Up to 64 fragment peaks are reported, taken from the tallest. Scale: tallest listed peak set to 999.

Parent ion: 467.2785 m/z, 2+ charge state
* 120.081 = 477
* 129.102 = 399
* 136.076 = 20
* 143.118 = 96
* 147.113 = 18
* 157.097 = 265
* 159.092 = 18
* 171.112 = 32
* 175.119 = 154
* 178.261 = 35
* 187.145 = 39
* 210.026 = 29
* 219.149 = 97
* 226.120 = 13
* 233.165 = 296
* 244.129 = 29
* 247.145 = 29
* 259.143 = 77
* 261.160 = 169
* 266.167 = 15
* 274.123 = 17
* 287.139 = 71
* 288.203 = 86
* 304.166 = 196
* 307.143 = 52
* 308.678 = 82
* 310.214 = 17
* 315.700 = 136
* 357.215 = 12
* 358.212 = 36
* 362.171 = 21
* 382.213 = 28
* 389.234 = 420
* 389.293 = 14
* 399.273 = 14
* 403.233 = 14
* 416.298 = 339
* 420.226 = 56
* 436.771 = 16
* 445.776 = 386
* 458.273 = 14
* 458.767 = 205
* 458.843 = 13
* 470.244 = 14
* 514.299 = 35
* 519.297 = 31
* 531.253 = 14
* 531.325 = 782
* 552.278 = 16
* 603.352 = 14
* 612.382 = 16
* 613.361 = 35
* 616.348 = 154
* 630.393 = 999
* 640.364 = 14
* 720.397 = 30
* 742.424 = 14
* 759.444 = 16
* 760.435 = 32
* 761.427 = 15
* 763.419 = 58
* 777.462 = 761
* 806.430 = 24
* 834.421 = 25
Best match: [+43.0058]-LFVDKIR (tentative, 55%)
Precursor neutral mass: 932.542 Da
Explained peaks:
* 120.081 = 477 (imm F)
* 129.102 = 399 (a1)
* 136.076 = 20 (?)
* 143.118 = 96 (?)
* 147.113 = 18 (?)
* 157.097 = 265 (b1)
* 159.092 = 18 (?)
* 171.112 = 32 (?)
* 175.119 = 154 (y1)
* 178.261 = 35 (?)
* 187.145 = 39 (?)
* 210.026 = 29 (?)
* 219.149 = 97 (int(FV-CO))
* 226.120 = 13 (?)
* 233.165 = 296 (?)
* 244.129 = 29 (int(DK))
* 247.145 = 29 (int(FV))
* 259.143 = 77 (?)
* 261.160 = 169 (?)
* 266.167 = 15 (y4++)
* 274.123 = 17 (?)
* 287.139 = 71 (?)
* 288.203 = 86 (y2)
* 304.166 = 196 (b2)
* 307.143 = 52 (?)
* 308.678 = 82 (?)
* 310.214 = 17 (?)
* 315.700 = 136 (y5++)
* 357.215 = 12 (int(DKI))
* 358.212 = 36 (?)
* 362.171 = 21 (int(FVD))
* 382.213 = 28 (?)
* 389.234 = 420 (y6++)
* 389.293 = 14 (?)
* 399.273 = 14 (y3-NH3)
* 403.233 = 14 (b3)
* 416.298 = 339 (y3)
* 420.226 = 56 (?)
* 436.771 = 16 (?)
* 445.776 = 386 (?)
* 458.273 = 14 (prec-H2O++)
* 458.767 = 205 (prec-NH3++)
* 458.843 = 13 (?)
* 470.244 = 14 (?)
* 514.299 = 35 (y4-NH3)
* 519.297 = 31 (?)
* 531.253 = 14 (?)
* 531.325 = 782 (y4)
* 552.278 = 16 (?)
* 603.352 = 14 (?)
* 612.382 = 16 (y5-H2O)
* 613.361 = 35 (y5-NH3)
* 616.348 = 154 (?)
* 630.393 = 999 (y5)
* 640.364 = 14 (?)
* 720.397 = 30 (?)
* 742.424 = 14 (?)
* 759.444 = 16 (b6)
* 760.435 = 32 (y6-NH3)
* 761.427 = 15 (?)
* 763.419 = 58 (?)
* 777.462 = 761 (y6)
* 806.430 = 24 (?)
* 834.421 = 25 (?)

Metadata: The biological source of the sample is Mus musculus. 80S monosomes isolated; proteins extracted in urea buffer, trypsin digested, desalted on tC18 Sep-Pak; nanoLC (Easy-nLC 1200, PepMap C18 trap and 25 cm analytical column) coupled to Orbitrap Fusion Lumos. The sample: material: kidney; time: adult; extract: 80S ribosome (monosome) proteins. Proteins were subjected to digestion with trypsin. Recorded with HCD fragmentation (instrument: Orbitrap Fusion Lumos).